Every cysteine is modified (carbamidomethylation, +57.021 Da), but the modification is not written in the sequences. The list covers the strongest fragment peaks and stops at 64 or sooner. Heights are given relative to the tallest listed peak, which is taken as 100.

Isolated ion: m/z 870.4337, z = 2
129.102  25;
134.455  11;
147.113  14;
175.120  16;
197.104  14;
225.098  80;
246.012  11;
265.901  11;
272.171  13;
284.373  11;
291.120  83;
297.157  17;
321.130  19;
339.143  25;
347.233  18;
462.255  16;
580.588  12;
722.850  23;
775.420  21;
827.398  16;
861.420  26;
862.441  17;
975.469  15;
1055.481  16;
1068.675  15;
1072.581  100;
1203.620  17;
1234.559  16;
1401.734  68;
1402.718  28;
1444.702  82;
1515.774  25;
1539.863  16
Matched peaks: 147.113 -> y(1) +K, 347.233 -> y(3) +SL, 462.255 -> y(4) +D, 775.420 -> y(7) +LAE, 1072.581 -> y(10) +PTV, 1203.620 -> y(11) +M, 1401.734 -> y(13) +PT, 1515.774 -> y(14) +N, 225.098 -> b(2) +HS, 339.143 -> b(3) +N, 129.102 -> y(1)-H2O, 321.130 -> b(3)-H2O, 197.104 -> a(2), 861.420 -> precursor-H2O^2
Candidates:
  HSNPTMPTVLAEDSLK [0.99]
PTMs: none | Chemical formula: C74H122N20O26S | Mass error: -1.8 ppm | Backbone bonds with an ion: 8 of 15 | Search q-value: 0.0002 | From protein: Mini-chromosome maintenance complex-binding protein (NEMVEDRAFT_v1g160748, A7RN02) | Order taken from the database: H1-S2, P4-T5, P7-V9, L10-E12, S14-L15

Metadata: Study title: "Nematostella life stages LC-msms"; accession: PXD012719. Organism(s): Nematostella vectensis. Proteins were proteolysed with trypsin. Which instrument and fragmentation? Q Exactive and HCD.